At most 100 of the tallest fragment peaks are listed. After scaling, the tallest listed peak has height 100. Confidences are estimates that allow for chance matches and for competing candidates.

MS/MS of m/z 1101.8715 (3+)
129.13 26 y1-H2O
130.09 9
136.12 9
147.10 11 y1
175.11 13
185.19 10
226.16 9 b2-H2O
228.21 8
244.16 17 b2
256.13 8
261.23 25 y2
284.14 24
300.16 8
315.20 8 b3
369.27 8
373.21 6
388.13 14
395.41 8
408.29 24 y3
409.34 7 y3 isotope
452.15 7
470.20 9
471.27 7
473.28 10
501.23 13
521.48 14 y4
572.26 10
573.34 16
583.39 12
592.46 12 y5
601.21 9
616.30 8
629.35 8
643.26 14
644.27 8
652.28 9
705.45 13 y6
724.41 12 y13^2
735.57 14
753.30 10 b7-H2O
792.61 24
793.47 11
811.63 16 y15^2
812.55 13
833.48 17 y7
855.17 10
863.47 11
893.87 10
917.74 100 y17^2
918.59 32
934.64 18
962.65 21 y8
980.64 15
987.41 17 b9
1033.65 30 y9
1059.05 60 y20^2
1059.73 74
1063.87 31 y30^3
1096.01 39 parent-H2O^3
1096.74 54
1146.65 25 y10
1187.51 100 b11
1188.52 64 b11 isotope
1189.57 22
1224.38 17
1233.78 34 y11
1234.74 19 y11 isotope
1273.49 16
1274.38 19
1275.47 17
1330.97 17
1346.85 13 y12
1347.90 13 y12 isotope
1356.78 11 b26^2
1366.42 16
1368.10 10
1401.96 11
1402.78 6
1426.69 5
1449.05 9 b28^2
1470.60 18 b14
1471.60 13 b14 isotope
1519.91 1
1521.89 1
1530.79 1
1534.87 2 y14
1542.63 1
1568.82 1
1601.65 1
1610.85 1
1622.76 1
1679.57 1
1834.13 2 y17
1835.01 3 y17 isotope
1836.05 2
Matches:
#1 DQANEGRESAEPGEPDSSTLSLAEKLALFNK (99%)
Modified residues: none | Molecular formula: C139H223N39O54 | Calculated mass: 3302.5903 Da | Protein match: Supervillin (Svil, Q8K4L3) | Residues: 753-783 | Observed mass: 3302.593 Da

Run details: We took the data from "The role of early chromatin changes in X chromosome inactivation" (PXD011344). Sample origin: Mus musculus. Recorded for this sample: strain: TX1072 female embryonic stem cell line or derived clone; material: embryonic stem cell nuclear extract; extract: anti-FLAG immunoprecipitation, on-bead digest. The peptides result from digestion with trypsin. MS/MS on Orbitrap Fusion, fragmentation by HCD. Expect fragment mass errors of up to 0.5 m/z.